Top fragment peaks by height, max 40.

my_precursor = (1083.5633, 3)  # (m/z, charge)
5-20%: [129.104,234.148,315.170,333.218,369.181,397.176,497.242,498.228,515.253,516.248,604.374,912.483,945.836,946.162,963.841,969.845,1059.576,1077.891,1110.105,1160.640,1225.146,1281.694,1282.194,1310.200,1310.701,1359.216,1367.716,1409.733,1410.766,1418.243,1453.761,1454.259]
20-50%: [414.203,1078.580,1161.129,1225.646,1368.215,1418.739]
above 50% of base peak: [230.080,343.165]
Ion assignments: y2 +SK = 234.148; y3 +V = 333.218; y6 +ATV = 604.374; y20++ = 1059.576; y21++ +T = 1110.105; y23++ +ET = 1225.146; y24++ +I = 1281.694; y25++ +G = 1310.200; y26++ +N[Deamidated] = 1367.716; y27++ +T = 1418.243; y28++ +A = 1453.761; b2 +DN = 230.080; b3 +L = 343.165; b4 +A = 414.203; b5 +T = 515.253; y1-H2O = 129.104; y26-NH3++ = 1359.216; y27-NH3++ = 1409.733; b4-NH3 = 397.176; b5-H2O = 497.242; b5-NH3 = 498.228; a3 = 315.170; prec-NH3+++ = 1077.891; y23++ M+1 = 1225.646; y24++ M+1 = 1282.194; y25++ M+1 = 1310.701; y26++ M+1 = 1368.215; y27++ M+1 = 1418.739; y28++ M+1 = 1454.259
Leading candidate: DNLATN[Deamidated]GIETTGASHILEGFKPVYDATVVSK
Certainty: more likely than not
Precursor neutral mass: 3247.668 Da

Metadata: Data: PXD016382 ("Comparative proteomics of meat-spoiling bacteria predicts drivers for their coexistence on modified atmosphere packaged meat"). Conditions of this sample: material: bacterial cells; medium: meat simulation medium; time: exponential growth phase. Protease used: trypsin. MS2 spectra: HCD, acquired on Q Exactive HF-X.